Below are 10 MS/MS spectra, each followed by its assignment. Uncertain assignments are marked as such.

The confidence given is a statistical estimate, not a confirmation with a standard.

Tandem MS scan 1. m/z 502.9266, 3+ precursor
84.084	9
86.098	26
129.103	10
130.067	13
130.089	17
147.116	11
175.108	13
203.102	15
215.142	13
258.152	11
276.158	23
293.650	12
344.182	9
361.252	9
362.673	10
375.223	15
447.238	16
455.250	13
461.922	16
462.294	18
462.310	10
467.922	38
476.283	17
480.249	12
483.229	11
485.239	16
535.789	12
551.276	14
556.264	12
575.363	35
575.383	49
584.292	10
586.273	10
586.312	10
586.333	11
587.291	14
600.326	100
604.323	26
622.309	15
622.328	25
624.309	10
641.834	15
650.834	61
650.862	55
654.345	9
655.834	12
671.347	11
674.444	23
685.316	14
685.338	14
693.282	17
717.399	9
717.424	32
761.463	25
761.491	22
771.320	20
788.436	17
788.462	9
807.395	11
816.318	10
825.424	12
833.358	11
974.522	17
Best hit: LEQNTC[Carbamidomethyl]SVITTLK, 0.99
Peak identities: 86.098 L/I immonium, 129.103 y1-H2O+, 130.089 y1-NH3+, 147.116 y1+, 215.142 a2+, 361.252 y3+, 462.294 y4+, 485.239 b4+, 575.383 y5+, 586.273 b5+, 624.309 y11-NH3++, 674.444 y6+, 761.491 y7+, 816.318 b7-NH3+, 833.358 b7+

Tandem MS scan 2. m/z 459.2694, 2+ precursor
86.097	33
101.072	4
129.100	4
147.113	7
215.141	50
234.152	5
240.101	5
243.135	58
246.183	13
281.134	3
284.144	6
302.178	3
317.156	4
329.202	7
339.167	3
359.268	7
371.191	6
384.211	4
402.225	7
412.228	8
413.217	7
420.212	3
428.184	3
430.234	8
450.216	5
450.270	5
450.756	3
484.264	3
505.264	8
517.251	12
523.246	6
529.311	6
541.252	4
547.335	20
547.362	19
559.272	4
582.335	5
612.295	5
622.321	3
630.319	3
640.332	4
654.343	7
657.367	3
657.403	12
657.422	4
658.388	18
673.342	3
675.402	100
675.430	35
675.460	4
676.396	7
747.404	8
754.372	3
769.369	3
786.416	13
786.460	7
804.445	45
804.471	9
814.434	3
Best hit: LEQSTIVK, 0.99
Peak identities: 86.097 L/I immonium, 101.072 Q immonium, 147.113 y1+, 215.141 a2+, 243.135 b2+, 246.183 y2+, 329.202 y6-H2O++, 359.268 y3+, 371.191 b3+, 450.270 parent-H2O++, 450.756 parent-NH3++, 541.252 b5-H2O+, 547.335 y5+, 559.272 b5+, 654.343 b6-H2O+, 657.403 y6-H2O+, 658.388 y6-NH3+, 675.402 y6+, 804.445 y7+

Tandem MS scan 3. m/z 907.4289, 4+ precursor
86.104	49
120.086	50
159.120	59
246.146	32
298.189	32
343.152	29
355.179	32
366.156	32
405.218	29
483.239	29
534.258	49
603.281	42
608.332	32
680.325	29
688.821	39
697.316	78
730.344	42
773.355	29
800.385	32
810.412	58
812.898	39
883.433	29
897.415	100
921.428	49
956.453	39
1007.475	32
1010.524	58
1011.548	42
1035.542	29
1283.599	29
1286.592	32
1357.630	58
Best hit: SVSEQFKDPEQTTFIC[Carbamidomethyl]VC[Carbamidomethyl]IAEFLSLYETER, 0.60
Peak identities: 246.146 a3+, 534.258 y4+, 688.821 b12++, 697.316 y5+, 730.344 b13-H2O++, 810.412 y6+, 897.415 y7+, 921.428 b8+, 1010.524 y8+

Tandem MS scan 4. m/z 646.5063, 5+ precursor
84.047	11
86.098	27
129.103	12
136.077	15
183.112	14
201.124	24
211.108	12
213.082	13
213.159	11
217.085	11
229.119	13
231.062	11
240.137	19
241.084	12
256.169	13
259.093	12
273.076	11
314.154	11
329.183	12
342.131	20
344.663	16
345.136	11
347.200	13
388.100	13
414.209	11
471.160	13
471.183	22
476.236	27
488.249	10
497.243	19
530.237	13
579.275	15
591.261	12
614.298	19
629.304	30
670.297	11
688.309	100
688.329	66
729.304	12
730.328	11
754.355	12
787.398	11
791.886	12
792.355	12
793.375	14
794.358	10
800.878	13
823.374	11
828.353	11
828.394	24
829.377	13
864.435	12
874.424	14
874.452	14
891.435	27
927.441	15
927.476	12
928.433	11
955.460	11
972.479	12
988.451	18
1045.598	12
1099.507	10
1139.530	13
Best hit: QKQEEESLGQVTDQVEVNAQNSVPDEEAK, 0.90
Peak identities: 86.098 L/I immonium, 129.103 y1-H2O+, 201.124 y2-NH3+, 211.108 internal VE-H2O, 229.119 internal VE, 240.137 b2-NH3+, 241.084 internal EE-H2O, 259.093 internal EE, 329.183 y3-H2O+, 342.131 internal PDE, 344.663 y6++, 476.236 y4+, 497.243 b4-NH3+, 579.275 b10++, 591.261 y5+, 670.297 y6-H2O+, 688.309 y6+, 787.398 y7+, 791.886 b14-H2O++, 792.355 b14-NH3++, 800.878 b14++, 874.424 y8+, 927.441 y17-H2O++, 955.460 b17-H2O++, 972.479 b8+, 988.451 y9+, 1099.507 y10-NH3+, 1139.530 b10-H2O+

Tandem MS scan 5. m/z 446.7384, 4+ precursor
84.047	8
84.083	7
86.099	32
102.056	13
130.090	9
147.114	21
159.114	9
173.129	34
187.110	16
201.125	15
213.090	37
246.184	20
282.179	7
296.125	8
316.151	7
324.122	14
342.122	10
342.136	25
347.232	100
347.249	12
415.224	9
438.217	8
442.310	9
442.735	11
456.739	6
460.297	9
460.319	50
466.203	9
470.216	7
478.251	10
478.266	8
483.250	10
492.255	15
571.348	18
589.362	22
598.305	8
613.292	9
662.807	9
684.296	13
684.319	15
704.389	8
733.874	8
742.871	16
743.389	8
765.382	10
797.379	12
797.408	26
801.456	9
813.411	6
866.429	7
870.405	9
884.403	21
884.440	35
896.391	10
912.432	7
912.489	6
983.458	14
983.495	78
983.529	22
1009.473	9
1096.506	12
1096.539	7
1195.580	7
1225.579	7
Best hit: VSLDVNHFAPDELTVK, 0.99
Peak identities: 84.083 K-NH3 immonium, 86.099 L/I immonium, 102.056 E immonium, 147.114 y1+, 159.114 a2+, 173.129 internal SL-CO, 187.110 b2+, 201.125 internal SL, 213.090 internal PD, 246.184 y2+, 282.179 b3-H2O+, 316.151 internal SLD, 347.232 y3+, 415.224 b4+, 442.310 y4-H2O+, 456.739 b8++, 460.319 y4+, 470.216 internal NHFA, 483.250 b9-H2O++, 492.255 b9++, 571.348 y5-H2O+, 589.362 y5+, 598.305 b11++, 662.807 b12++, 704.389 y6+, 733.874 y13-H2O++, 742.871 y13++, 765.382 b7+, 801.456 y7+, 983.495 b9+, 1195.580 b11+

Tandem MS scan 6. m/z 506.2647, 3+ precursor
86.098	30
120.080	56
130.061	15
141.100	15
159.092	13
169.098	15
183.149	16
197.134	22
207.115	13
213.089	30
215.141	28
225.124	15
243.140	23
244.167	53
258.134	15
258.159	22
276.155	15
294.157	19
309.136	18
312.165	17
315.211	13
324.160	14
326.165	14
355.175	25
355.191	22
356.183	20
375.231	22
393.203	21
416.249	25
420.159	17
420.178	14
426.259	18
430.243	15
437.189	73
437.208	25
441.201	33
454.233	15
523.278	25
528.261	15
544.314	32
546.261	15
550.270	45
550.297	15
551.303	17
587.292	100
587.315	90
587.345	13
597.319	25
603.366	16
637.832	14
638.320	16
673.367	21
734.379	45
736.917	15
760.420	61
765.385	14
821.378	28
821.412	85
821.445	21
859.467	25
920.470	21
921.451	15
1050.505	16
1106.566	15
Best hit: ELPAWVSFPDVEK, 0.99
Peak identities: 86.098 L/I immonium, 120.080 F immonium, 159.092 W immonium, 215.141 a2+, 225.124 b2-H2O+, 243.140 b2+, 276.155 y2+, 294.157 y5++, 375.231 y3+, 393.203 y10+++, 441.201 internal PDVE, 587.292 y5+, 597.319 b5+, 637.832 y11++, 734.379 y6+, 765.385 b7-H2O+, 821.412 y7+, 920.470 y8+, 1106.566 y9+

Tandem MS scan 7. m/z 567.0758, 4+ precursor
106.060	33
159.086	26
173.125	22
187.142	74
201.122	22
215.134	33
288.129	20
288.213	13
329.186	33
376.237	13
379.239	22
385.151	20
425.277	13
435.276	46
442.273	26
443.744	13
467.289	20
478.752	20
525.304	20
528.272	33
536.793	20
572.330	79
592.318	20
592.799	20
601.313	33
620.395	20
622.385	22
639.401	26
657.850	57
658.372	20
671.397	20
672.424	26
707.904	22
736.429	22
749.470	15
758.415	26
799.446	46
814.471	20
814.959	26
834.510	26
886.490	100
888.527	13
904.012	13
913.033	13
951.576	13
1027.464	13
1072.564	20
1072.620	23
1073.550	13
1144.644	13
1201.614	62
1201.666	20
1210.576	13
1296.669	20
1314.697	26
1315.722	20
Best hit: TLNIPVLTVIEWSQVHFLR, 0.99
Peak identities: 187.142 a2+, 201.122 internal TV, 329.186 b3+, 435.276 y3+, 442.273 b4+, 443.744 y7++, 528.272 y8-NH3++, 536.793 y8++, 572.330 y4+, 592.799 y9-NH3++, 601.313 y9++, 657.850 y10++, 671.397 y5+, 799.446 y6+, 834.510 b8-H2O+, 886.490 y7+, 904.012 y15-NH3++, 951.576 b9+, 1072.564 y8+, 1201.614 y9+, 1296.669 y10-H2O+, 1314.697 y10+

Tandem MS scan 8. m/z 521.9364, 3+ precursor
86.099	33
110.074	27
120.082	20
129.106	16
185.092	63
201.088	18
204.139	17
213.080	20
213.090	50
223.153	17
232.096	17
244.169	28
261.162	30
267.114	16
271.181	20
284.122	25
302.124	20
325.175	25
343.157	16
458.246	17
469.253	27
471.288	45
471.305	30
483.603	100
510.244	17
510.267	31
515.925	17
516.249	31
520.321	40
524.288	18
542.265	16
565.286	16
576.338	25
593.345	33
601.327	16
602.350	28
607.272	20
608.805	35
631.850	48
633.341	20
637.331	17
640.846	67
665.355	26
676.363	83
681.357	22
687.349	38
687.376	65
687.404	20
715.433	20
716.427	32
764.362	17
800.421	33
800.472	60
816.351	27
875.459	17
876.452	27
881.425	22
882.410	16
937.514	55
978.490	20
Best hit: DPAETLHLSEPLGGK, 0.90
Peak identities: 86.099 L/I immonium, 110.074 H immonium, 185.092 a2+, 213.090 b2+, 284.122 b3+, 469.253 y9++, 471.288 y5+, 515.925 parent-H2O+++, 631.850 y12-H2O++, 640.846 y12++, 676.363 y13++, 687.376 y7+, 764.362 b7+, 937.514 y9+

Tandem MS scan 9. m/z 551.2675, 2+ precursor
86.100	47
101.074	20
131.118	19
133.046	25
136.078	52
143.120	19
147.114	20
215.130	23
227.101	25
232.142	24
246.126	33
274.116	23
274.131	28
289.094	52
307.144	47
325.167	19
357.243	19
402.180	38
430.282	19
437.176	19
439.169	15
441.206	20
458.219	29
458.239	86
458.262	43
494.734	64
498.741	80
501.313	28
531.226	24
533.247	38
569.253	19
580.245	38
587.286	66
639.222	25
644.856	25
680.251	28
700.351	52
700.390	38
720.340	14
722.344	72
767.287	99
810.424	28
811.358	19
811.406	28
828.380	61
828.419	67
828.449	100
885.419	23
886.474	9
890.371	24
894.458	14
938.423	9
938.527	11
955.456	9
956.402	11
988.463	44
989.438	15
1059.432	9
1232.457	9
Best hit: IC[Carbamidomethyl]QLEPEGR, 0.99
Peak identities: 86.100 L/I immonium, 232.142 y2+, 246.126 a2+, 402.180 b3+, 441.206 y4-NH3+, 458.239 y4+, 494.734 y8++, 531.226 internal C[Carbamidomethyl]QLE, 587.286 y5+, 700.351 y6+, 810.424 y7-H2O+, 811.406 y7-NH3+, 828.419 y7+, 988.463 y8+

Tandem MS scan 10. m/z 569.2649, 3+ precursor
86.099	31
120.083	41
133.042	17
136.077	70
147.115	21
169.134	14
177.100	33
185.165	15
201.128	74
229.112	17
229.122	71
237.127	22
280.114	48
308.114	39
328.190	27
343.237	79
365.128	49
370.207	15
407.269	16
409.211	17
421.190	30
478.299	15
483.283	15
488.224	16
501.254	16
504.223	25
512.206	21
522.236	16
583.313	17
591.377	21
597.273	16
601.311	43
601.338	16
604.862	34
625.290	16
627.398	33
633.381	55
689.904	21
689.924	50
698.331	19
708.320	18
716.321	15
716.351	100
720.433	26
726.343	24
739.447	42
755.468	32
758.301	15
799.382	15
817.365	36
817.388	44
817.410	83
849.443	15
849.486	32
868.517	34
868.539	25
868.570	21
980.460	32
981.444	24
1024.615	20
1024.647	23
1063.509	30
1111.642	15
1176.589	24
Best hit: GFC[Carbamidomethyl]FITYTDEEPVK, 0.99
Peak identities: 86.099 L/I immonium, 120.083 F immonium, 133.042 C(cam) immonium, 136.077 Y immonium, 147.115 y1+, 177.100 a2+, 343.237 y3+, 365.128 b3+, 421.190 internal C[Carbamidomethyl]FI, 512.206 b4+, 583.313 y5-H2O+, 601.311 y5+, 625.290 b5+, 698.331 y6-H2O+, 708.320 b6-H2O+, 716.351 y6+, 726.343 b6+, 799.382 y7-H2O+, 817.388 y7+, 980.460 y8+, 1063.509 y9-H2O+, 1176.589 y10-H2O+

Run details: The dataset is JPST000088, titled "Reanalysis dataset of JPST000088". Sample organism: Homo sapiens. Raw data were re-searched with three search engines and a combined score under target-decoy FDR control. Runs are repeated analyses of the same fibroblast line, with no experimental groups. For digestion, trypsin was used. Instrument: TripleTOF 5600.